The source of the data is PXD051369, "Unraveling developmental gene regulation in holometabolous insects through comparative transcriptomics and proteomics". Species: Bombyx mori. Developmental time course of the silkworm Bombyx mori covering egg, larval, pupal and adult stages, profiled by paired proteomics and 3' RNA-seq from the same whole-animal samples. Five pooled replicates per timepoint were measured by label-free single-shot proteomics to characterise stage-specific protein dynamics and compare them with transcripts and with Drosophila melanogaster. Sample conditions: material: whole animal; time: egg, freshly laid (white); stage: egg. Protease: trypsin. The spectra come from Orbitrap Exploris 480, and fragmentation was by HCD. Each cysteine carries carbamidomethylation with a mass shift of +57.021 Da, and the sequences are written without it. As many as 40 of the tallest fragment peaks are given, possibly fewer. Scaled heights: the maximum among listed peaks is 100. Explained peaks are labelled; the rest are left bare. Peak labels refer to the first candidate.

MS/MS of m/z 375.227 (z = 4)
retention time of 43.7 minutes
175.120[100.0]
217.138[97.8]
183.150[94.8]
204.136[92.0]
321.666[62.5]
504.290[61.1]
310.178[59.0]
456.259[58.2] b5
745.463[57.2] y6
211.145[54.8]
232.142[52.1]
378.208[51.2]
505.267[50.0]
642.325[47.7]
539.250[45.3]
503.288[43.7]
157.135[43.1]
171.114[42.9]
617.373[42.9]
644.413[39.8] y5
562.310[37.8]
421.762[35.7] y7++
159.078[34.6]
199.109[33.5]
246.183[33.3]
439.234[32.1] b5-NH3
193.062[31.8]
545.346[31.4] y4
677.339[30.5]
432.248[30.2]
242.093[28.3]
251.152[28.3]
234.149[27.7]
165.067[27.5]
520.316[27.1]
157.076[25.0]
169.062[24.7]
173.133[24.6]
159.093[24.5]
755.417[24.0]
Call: KAANAVTPTVELRK [strong]
Molecular formula: C65H116N20O20
Explained intensity: 14%
Bond coverage: 5 of 13
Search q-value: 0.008
Measured neutral mass: 1496.879 Da
Stretches of unproven order: K1-A5, V6-T7, E11-K14